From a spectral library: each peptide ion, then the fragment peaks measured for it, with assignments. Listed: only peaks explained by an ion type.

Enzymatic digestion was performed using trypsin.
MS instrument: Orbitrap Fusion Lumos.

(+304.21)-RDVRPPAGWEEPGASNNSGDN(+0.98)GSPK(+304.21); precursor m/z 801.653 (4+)
548.372/10000 y2
799.424/3394 b11 2+
274.690/2935 y2 2+
911.978/2473 b14 2+
451.319/2318 y1
876.463/1620 b13 2+
576.342/1514 b2
1012.512/1494 b16 2+
1199.074/1395 b20 2+
734.904/1306 b10 2+
692.423/1185 y4
955.496/1099 b15 2+
635.404/1066 y3
807.454/948 y5
1070.040/942 b17 2+ isotope
979.503/876 y7
713.361/842 b17 3+
922.482/598 y6
1069.540/596 b17 2+
675.344/571 b16 3+
946.489/544 b15-H2O 2+
608.322/522 b14 3+
1256.587/508 b21 2+
533.286/469 b11 3+
1004.009/431 b16-NH3 2+
637.332/416 b15 3+
288.674/413 b2 2+
584.641/385 b13 3+
318.205/347 y3 2+
1141.560/341 b19 2+
395.223/317 y5-H2O 2+
1104.055/312 b18-H2O 2+
524.766/286 y8-H2O 2+
Certainty: 0.99

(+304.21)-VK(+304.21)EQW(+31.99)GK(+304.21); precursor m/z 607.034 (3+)
508.343/10000 y2
547.346/4602 b4 2+
656.381/4100 b5 2+
404.284/3104 b1
708.406/3064 y6 2+
601.031/2148 precursor-H2O 3+
483.318/1963 b3 2+
376.289/1546 a1
305.215/1517 whole tag
726.413/1334 y3
451.321/1210 y1
1311.750/1193 b5
983.511/1061 y5
684.899/838 b6 2+
Certainty: 0.90

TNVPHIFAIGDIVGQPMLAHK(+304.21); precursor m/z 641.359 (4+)
500.800/10000 y6 2+
451.320/7251 y1
588.378/6401 y2
593.339/5488 y8 2+
659.415/4343 y3
216.097/3164 b2
1000.593/3113 y6
1165.598/3003 b11
880.468/2739 b8
235.118/2092 internal-PH
342.185/2053 internal-PML
294.693/1921 y2 2+
809.433/1801 b7
229.101/1506 internal-PM
286.139/1482 internal-IGD
772.499/1482 y4
549.277/1450 b5
330.212/1388 y3 2+
452.274/1334 y5 2+
556.316/1288 y7-NH3 2+
662.360/1122 b6
903.540/1047 y5
863.441/951 b8-NH3
305.214/912 whole tag
679.393/852 internal-PHIFAI
386.754/848 y4 2+
201.106/844 internal-PM-CO
207.124/800 internal-PH-CO
413.221/800 internal-PMLA
348.202/763 internal-PHI
993.546/748 b9
186.087/702 internal-GQ
315.165/681 b3
1278.676/662 b12
120.081/641 imm. F
283.140/631 internal-GQP
357.177/533 internal-AIGD
Certainty: 0.99

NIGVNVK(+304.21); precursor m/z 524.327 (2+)
451.319/10000 y1
200.139/6265 a2
664.431/6079 y3
228.134/5308 b2
820.520/3813 y5
285.155/3223 b3
550.388/3220 y2
647.405/1081 y3-NH3
271.139/1025 internal-GVN
305.214/797 whole tag
763.500/676 y4
186.124/639 internal-VN-CO
268.129/587 b3-NH3
214.118/506 internal-VN
211.108/498 b2-NH3
384.224/379 b4
803.489/370 y5-NH3
356.228/328 a4
481.239/252 b5-NH3
370.207/183 internal-GVNV
646.417/165 y3-H2O
367.197/160 b4-NH3
746.476/137 y4-NH3
532.374/104 y2-H2O
Certainty: 0.99